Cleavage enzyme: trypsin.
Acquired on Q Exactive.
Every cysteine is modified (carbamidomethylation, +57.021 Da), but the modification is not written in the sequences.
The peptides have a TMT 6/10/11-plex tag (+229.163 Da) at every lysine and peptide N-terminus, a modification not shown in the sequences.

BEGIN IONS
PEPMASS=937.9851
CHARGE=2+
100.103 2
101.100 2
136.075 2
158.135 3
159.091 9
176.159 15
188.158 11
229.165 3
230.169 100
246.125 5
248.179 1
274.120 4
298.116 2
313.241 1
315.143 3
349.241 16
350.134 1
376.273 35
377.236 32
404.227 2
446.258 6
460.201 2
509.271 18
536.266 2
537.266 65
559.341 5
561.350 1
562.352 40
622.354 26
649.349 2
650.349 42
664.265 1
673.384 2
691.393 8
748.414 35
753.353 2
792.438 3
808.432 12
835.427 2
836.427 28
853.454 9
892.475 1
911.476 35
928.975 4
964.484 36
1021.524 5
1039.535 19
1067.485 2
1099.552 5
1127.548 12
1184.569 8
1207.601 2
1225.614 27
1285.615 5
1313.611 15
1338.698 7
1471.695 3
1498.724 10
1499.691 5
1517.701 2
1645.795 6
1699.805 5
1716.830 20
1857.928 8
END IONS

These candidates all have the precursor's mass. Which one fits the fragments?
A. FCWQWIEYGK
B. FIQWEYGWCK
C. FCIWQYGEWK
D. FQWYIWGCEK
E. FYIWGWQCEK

Answer: C
Matched b and y ion counts: 6 for A, 5 for B, 18 for C, 5 for D and 4 for E.

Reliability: firm, 99%
Matched peaks:
- 136.075: imm Y
- 159.091: imm W
- 230.169: intact tag
- 246.125: internal-CI-CO
- 274.120: internal-CI
- 315.143: internal-WQ
- 349.241: a1
- 350.134: internal-YGE
- 376.273: y1
- 377.236: b1
- 460.201: internal-CIW
- 509.271: a2
- 537.266: b2
- 562.352: y2
- 622.354: a3
- 650.349: b3
- 673.384: y3-H2O
- 691.393: y3
- 748.414: y4
- 808.432: a4
- 836.427: b4
- 911.476: y5
- 928.975: precursor-H2O++
- 964.484: b5
- 1021.524: y6-H2O
- 1039.535: y6
- 1099.552: a6
- 1127.548: b6
- 1184.569: b7
- 1207.601: y7-H2O
- 1225.614: y7
- 1285.615: a8
- 1313.611: b8
- 1338.698: y8
- 1471.695: a9
- 1498.724: y9
- 1499.691: b9